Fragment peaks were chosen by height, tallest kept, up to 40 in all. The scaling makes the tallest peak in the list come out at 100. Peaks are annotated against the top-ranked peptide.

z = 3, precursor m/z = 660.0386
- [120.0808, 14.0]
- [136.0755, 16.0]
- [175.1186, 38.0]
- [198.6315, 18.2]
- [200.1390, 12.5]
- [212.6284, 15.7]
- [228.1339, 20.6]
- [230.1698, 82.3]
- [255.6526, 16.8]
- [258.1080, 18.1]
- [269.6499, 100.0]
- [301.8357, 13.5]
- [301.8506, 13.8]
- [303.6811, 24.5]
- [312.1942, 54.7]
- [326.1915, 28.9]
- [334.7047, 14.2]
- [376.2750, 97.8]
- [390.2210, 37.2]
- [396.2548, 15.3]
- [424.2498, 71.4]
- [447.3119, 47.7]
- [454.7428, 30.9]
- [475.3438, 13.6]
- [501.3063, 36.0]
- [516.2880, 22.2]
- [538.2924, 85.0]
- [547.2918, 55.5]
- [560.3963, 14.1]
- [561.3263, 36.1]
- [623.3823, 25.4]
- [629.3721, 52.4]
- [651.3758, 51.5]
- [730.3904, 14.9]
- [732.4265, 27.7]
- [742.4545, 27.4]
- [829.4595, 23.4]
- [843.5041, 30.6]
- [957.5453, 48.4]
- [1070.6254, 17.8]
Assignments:
y1 +R: 175.1186
y4 +NNL: 516.2880
y5 +I: 629.3721
y6 +I: 742.4545
y7 +T: 843.5041
y8 +N: 957.5453
y9 +L: 1070.6254
b2 +(+229.16)-GH: 424.2498
b2^2: 212.6284
b3 +N: 538.2924
b3^2: 269.6499
b4 +I: 651.3758
b4^2: 326.1915
b5^2 +Q: 390.2210
b6^2 +E: 454.7428
a2: 396.2548
a4: 623.3823
internal NI-CO: 200.1390
internal NI: 228.1339
internal QE: 258.1080
whole tag: 230.1698
Peptide: (+229.16)-GHNIQELNTIINNLR
How sure: confident
Elemental formula: C82[13C]4H145N26[15N]O26
Mass error: -1.0 ppm
Matched intensity: 60%
Cleavages seen: 11 of 14
Source protein: Hemocyanin type 2 (A0A7R6MNQ8)
Residues: 3166-3180
Order not shown by the fragments: G1-H2, N12-L14

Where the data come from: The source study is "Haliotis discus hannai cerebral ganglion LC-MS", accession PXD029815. Organism(s): Haliotis discus hannai. The sample: run type: fraction series; material: cerebral ganglion; time of day: 00:00 (group D) and 12:00 (group L) mixed in TMT set. Protease for the digest: trypsin. Spectra were acquired by HCD fragmentation; the instrument was LTQ FT.